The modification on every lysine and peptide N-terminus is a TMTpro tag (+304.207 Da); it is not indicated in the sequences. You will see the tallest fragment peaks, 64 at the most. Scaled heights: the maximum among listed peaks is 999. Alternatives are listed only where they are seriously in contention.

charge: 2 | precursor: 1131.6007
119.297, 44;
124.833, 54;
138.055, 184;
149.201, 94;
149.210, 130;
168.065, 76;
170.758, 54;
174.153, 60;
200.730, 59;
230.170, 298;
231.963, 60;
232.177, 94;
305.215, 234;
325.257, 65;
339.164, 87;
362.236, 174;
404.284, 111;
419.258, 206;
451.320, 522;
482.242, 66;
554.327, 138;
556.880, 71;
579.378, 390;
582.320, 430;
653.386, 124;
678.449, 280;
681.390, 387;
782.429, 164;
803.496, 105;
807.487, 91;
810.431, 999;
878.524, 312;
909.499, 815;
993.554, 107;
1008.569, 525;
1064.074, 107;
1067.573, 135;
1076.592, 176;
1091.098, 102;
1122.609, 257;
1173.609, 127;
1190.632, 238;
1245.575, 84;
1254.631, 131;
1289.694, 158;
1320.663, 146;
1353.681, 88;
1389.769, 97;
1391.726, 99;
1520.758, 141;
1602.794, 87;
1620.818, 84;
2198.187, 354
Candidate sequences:
* GGYVEVVNM[Oxidation]DAEVQK - almost certain
Molecular formula: C86[13C]14H162N20[15N]4O32S; Theoretical neutral mass: 2261.1859 Da; Mass error: +0.4 ppm; Share of listed intensity explained: 66%; Protein: Alanine aminotransferase 1 (Gpt, Q8QZR5); Precursor neutral mass: 2261.187 Da
Peaks accounted for:
| m/z | ion |
|---|---|
| 305.22 | tag ion |
| 362.24 | b_1 |
| 419.26 | b_2 |
| 451.32 | y_1 |
| 554.33 | a_3 |
| 579.38 | y_2 |
| 582.32 | b_3 |
| 678.45 | y_3 |
| 681.39 | b_4 |
| 807.49 | y_4 |
| 810.43 | b_5 |
| 878.52 | y_5 |
| 909.50 | b_6 |
| 993.55 | y_6 |
| 1008.57 | b_7 |
| 1076.59 | y_7-CH4SO |
| 1122.61 | b_8 |
| 1190.63 | y_8-CH4SO |
| 1254.63 | y_8 |
| 1289.69 | y_9-CH4SO |
| 1520.76 | b_12-CH4SO |

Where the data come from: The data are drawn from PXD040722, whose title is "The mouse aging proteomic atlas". The biological source of the sample is Mus musculus. Recorded for this sample: strain: C57BL/6J; genotype: wild type; mixed in run: ages 6, 15, 24 and 30 months. Protease: trypsin. The experiment used Orbitrap Fusion Lumos as its mass spectrometer.